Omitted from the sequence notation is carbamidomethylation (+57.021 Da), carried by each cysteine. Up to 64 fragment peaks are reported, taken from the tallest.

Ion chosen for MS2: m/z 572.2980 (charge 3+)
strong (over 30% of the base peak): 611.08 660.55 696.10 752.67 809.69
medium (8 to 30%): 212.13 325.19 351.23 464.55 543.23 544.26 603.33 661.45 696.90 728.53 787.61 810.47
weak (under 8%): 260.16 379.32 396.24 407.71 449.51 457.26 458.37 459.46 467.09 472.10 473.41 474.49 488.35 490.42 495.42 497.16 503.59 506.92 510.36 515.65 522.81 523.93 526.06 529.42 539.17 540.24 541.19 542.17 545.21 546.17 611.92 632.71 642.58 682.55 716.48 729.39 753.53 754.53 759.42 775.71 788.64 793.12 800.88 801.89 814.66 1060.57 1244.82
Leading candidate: PNLAVYRPGDENELK
Chance of being right: 99%
Formula: C75H119N21O25
Theoretical neutral mass: 1713.8686 Da
Error: +2.1 ppm
Backbone bonds with an ion: 8 of 14
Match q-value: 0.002
Measured neutral mass: 1713.872 Da
Fragment matches: 696.10 = y12²⁺; 752.67 = y13²⁺; 660.55 = y11²⁺; 809.69 = y14²⁺; 611.08 = y10²⁺; 728.53 = b13²⁺; 212.13 = b2; 325.19 = b3; 464.55 = y12³⁺; 814.66 = b7; 260.16 = y2; 396.24 = b4; 495.42 = b5; 529.42 = y9²⁺

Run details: The study covers Mesomycoplasma hyopneumoniae 232 and Mycoplasma feriruminatoris. Sample conditions: strain: 232; material: cells; medium: Hayflick medium without glucose with 0.5% sodium pyruvate; time: 48 h growth. For digestion, trypsin was used. Instrument used: LTQ Orbitrap Velos. Fragmentation used: CID. Fragment m/z values are accurate only to about 0.5.